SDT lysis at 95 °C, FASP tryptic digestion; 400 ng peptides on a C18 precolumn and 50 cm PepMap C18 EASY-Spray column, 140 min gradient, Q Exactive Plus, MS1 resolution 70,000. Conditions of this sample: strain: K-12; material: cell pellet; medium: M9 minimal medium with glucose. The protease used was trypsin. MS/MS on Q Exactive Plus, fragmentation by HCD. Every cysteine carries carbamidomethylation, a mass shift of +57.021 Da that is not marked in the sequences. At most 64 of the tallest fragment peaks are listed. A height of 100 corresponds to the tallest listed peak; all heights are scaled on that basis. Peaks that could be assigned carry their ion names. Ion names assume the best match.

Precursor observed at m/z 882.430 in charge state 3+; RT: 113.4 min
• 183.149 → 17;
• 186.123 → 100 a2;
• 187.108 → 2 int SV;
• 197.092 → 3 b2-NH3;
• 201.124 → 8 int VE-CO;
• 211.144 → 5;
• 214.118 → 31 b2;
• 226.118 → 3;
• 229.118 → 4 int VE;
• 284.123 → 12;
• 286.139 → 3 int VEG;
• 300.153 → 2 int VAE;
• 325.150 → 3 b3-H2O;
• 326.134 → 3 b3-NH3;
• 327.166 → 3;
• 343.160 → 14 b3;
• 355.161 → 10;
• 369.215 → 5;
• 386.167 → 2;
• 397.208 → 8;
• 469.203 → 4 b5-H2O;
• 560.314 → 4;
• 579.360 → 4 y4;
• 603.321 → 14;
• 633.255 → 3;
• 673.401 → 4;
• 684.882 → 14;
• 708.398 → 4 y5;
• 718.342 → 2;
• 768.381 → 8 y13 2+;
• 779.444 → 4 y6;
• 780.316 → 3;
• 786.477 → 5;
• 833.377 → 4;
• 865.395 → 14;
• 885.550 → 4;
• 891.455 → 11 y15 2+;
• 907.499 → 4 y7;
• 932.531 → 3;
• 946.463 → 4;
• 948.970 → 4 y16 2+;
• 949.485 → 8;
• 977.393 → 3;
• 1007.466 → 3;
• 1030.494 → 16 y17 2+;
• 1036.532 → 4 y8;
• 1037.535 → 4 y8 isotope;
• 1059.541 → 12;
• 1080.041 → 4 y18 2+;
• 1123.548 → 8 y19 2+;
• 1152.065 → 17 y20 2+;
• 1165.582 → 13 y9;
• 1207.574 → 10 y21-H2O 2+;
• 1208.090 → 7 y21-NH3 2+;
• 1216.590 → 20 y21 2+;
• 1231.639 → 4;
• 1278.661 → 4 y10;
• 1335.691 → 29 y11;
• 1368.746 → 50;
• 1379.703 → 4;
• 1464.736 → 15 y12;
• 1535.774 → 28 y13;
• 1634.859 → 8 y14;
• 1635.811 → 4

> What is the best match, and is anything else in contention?
NVEGSVYDFVAEGIEEQAEYLKR, confident, 99%

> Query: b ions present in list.
b2 and b3.

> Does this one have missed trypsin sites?
1; cleavage was missed after K22.